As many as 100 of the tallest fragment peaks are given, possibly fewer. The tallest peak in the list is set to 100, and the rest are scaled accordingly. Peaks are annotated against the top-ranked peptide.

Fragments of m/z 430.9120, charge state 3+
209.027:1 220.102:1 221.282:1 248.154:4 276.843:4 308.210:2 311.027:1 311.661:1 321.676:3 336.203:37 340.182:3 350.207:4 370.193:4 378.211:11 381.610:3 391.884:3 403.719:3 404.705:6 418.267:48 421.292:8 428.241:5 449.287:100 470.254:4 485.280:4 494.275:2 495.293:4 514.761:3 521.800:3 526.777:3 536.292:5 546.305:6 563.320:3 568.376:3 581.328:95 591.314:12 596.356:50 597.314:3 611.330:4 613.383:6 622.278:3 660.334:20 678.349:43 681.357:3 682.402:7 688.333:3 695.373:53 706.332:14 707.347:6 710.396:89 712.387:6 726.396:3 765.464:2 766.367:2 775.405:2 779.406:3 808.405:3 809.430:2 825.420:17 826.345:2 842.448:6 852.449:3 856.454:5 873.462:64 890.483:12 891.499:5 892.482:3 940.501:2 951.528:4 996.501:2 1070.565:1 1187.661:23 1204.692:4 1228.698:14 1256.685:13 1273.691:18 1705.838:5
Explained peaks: 418.267 y3 | 581.328 y4 | 695.373 y5 | 842.448 y6 | 336.203 b3 | 449.287 b4 | 596.356 b5 | 710.396 b6 | 873.462 b7 | 563.320 y4-H2O | 678.349 y5-NH3 | 825.420 y6-NH3 | 1070.565 b8-NH3 | 308.210 a3 | 421.292 a4 | 682.402 a6
Best hit: VHVIFNYK[+86.0368]GK
Chance of being right: 0.50
Next best: VHVIFNYKGK[+86.0368] (prob. 0.40)
Localization is not certain.
Precursor neutral mass: 1289.714 Da

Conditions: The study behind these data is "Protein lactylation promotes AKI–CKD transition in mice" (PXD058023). The sample is from Mus musculus. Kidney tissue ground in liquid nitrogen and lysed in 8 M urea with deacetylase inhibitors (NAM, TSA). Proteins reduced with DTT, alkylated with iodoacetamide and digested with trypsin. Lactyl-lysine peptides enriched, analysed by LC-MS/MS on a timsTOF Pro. Sample details: material: kidney. Digestion of the proteins employed trypsin. Run on timsTOF Pro. Multiply charged fragments may be listed at their singly charged m/z, since the data were charge-deconvoluted.